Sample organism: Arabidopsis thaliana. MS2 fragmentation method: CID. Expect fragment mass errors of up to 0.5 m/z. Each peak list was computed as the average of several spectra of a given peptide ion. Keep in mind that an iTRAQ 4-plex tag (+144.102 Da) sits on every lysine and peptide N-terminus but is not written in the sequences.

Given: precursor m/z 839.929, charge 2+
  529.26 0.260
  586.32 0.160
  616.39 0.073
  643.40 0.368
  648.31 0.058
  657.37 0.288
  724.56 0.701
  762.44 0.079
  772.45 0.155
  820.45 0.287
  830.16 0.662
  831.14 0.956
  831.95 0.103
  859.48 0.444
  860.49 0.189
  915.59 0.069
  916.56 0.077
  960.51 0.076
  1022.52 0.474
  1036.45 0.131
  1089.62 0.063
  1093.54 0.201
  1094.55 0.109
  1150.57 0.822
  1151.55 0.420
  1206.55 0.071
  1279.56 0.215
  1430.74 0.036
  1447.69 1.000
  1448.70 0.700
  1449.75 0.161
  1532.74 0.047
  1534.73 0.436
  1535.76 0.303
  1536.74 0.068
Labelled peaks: 1447.69 [y14]; 831.14 [prec-H2O 2+]; 1150.57 [y11]; 724.56 [y14 2+]; 1448.70 [y14 iso1]; 1022.52 [y9]; 859.48 [y8]; 1151.55 [y11 iso1]; 643.40 [y6]; 657.37 [b6]; 820.45 [b7]; 529.26 [b4]; 1279.56 [y12]; 1093.54 [y10]; 860.49 [y8 iso1]; 586.32 [b5 or y5]; 772.45 [y7]; 1036.45 [b9]; 1094.55 [y10 iso1]; 1206.55 [b11]; 1430.74 [y14-NH3]
ID: SPAEGAYSEGLLNAR
Confidence in the match: firm, 99%
Elemental formula: C69[13C]3H115N20[15N]O25
Intensity explained: 78%